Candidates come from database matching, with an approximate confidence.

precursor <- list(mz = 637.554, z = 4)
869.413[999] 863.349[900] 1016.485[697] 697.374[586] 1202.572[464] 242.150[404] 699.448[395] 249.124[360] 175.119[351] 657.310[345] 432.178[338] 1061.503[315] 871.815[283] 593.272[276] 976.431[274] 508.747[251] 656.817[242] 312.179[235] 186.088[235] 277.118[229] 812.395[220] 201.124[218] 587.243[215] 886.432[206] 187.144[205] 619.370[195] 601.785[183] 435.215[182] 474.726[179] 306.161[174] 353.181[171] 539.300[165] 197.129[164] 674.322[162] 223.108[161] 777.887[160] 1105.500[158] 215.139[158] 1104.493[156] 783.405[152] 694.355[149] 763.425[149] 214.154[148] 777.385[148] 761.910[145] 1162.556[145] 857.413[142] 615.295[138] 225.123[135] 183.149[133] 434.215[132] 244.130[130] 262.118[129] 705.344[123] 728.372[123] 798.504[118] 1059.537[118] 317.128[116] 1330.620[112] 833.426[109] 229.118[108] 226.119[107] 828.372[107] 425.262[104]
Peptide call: FEDKGGNDIQLQWFGDGTNLHR
Confidence in the match: confident, 99%
Chemical formula: C112H163N33O36
Calculated mass: 2546.1938 Da
Residues whose order the peaks leave open: F1-E2, D3-D8, G17-T18
Peak assignments: y1 (175.119) | internal DI-CO (201.124) | internal IQ-CO (214.154) | internal DI (229.118) | internal IQ (242.150) | internal DK (244.130) | a2 (249.124) | b2 (277.118) | y2 (312.179) | y3 (425.262) | b8++ (432.178) | y8++ (435.215) | y9++ (508.747) | y4 (539.300) | y10-NH3++ (593.272) | y10++ (601.785) | y11-H2O++ (656.817) | y11-NH3++ (657.310) | y6 (697.374) | y13-H2O++ (777.385) | y13-NH3++ (777.887) | y7 (812.395) | b8 (863.349) | y8 (869.413) | b9 (976.431) | y9 (1016.485) | b10 (1104.493) | b10 isotope (1105.500) | y10 (1202.572) | y11 (1330.620)

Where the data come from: Taxonomy: Maribacter sp. MAR_2009_72. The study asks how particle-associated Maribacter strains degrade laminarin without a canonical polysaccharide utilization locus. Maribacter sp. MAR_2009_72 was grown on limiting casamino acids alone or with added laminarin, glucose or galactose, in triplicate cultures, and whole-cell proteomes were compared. Cells pelleted, bead-beating lysis, short SDS-PAGE run, in-gel trypsin digestion, C18 desalting; EASY-nLC 1200 with self-packed C18 column, 85 min gradient, Q Exactive HF data-dependent top 15 acquisition, label-free quantification. Protein digestion was performed with trypsin. The mass spectrometer used was Q Exactive HF, with HCD as the fragmentation method.